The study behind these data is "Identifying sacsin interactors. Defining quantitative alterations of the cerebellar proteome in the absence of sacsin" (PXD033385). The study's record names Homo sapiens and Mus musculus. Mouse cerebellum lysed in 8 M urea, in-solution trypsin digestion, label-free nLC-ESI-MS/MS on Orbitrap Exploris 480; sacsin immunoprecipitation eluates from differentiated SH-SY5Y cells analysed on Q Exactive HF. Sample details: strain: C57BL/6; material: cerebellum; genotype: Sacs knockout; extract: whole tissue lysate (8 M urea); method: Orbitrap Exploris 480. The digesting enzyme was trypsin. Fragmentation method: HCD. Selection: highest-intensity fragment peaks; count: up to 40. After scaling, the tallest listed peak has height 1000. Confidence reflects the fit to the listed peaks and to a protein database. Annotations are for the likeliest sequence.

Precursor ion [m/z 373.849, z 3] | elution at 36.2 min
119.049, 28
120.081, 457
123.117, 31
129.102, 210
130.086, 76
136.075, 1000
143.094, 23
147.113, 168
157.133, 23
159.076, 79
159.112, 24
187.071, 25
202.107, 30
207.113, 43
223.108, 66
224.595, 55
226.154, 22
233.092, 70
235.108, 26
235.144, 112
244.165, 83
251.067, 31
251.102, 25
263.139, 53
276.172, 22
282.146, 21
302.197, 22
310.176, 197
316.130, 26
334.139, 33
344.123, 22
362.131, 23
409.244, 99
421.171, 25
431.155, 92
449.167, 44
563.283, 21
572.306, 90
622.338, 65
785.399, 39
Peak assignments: 129.102 [y1-H2O] | 130.086 [y1-NH3] | 136.075 [imm. Y] | 147.113 [y1] | 223.108 [internal SY-CO] | 233.092 [internal SY-H2O] | 235.144 [internal VY-CO] | 251.102 [internal SY] | 263.139 [internal VY] | 310.176 [y2] | 334.139 [a3] | 344.123 [b3-H2O] | 362.131 [b3] | 409.244 [y3] | 421.171 [a4] | 431.155 [b4-H2O] | 449.167 [b4] | 572.306 [y4]
Top hit: (pyro)-ESYSVYVYK
Probability: 0.70
Neutral mass: 1118.525 Da